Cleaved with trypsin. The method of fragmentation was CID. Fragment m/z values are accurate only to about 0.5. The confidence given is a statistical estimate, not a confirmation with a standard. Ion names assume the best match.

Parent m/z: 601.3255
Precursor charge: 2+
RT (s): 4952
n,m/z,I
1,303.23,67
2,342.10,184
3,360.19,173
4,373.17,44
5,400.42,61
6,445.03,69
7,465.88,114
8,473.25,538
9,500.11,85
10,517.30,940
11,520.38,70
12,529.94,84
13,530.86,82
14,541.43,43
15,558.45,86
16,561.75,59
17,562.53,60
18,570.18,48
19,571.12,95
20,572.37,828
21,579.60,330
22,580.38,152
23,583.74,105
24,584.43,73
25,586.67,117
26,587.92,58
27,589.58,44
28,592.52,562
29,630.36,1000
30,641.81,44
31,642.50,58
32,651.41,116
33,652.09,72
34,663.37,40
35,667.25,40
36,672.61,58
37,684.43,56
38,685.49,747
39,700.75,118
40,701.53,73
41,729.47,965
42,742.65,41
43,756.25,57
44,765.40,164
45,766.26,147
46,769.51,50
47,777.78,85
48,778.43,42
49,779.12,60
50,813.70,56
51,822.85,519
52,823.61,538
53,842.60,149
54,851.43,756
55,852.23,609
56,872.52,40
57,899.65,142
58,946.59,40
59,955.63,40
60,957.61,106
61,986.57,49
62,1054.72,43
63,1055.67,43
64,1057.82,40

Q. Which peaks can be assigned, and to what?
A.
517.30 y5
630.36 y6
729.47 y7
842.60 y8
899.65 y9
986.57 y10
303.23 b3
360.19 b4
473.25 b5
572.37 b6
685.49 b7
342.10 b4-H2O
592.52 parent-H2O 2+

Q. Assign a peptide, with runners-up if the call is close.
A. [Carbamyl]-TASGIVLPDSAK, probability 90%

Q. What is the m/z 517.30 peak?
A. The peak at m/z 517.30 belongs to y5, i.e. the last 5 residues (PDSAK), charge 1+.

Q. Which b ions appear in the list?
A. b3, b4, b5, b6 and b7.

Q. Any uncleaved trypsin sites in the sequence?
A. No.

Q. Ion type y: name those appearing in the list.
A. y5, y6, y7, y8, y9 and y10.